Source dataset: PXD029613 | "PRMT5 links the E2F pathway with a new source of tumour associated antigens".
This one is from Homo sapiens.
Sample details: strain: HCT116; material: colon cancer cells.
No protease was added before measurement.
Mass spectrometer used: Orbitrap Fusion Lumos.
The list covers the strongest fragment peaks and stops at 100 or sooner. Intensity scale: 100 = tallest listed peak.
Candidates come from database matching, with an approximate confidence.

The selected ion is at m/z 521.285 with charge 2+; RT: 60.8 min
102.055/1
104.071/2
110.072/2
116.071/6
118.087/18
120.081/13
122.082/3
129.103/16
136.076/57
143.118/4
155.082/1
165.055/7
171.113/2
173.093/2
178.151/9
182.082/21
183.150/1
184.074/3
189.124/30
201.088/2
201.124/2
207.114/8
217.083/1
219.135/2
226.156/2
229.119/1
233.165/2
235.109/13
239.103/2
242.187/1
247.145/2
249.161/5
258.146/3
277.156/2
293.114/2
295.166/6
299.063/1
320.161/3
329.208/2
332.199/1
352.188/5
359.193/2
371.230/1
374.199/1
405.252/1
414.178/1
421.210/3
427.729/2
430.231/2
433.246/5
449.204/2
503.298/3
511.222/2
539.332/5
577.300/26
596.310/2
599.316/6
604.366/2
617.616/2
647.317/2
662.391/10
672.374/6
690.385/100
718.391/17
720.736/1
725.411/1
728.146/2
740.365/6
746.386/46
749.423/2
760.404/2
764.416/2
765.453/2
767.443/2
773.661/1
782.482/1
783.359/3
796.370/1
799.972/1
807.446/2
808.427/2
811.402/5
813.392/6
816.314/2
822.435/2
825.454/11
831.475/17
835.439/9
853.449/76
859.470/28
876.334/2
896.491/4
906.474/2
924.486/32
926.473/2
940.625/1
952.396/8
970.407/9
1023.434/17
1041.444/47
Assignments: imm(E) = 102.055, y1 = 118.087, imm(F) = 120.081, imm(Y) = 136.076, internal TA-H2O = 155.082, y2-H2O = 171.113, internal TA = 173.093, y2 = 189.124, internal YA-CO = 207.114, internal YA = 235.109, internal LY-CO = 249.161, b2 = 258.146, internal LY = 277.156, internal TAF = 320.161, internal AFL = 332.199, y3 = 352.188, b3 = 359.193, b4 = 430.231, internal TAFL = 433.246, internal ETAF = 449.204, b5 = 577.300, a6 = 662.391, b6-H2O = 672.374, b6 = 690.385, a7 = 825.454, b7-H2O = 835.439, b7 = 853.449, a8 = 896.491, b8-H2O = 906.474, b8 = 924.486
ID: KETAFLYAV (50%); alternatively KETAFIYAV (50%)
The I/L forms fit the peaks equally well.
Neutral mass: 1040.555 Da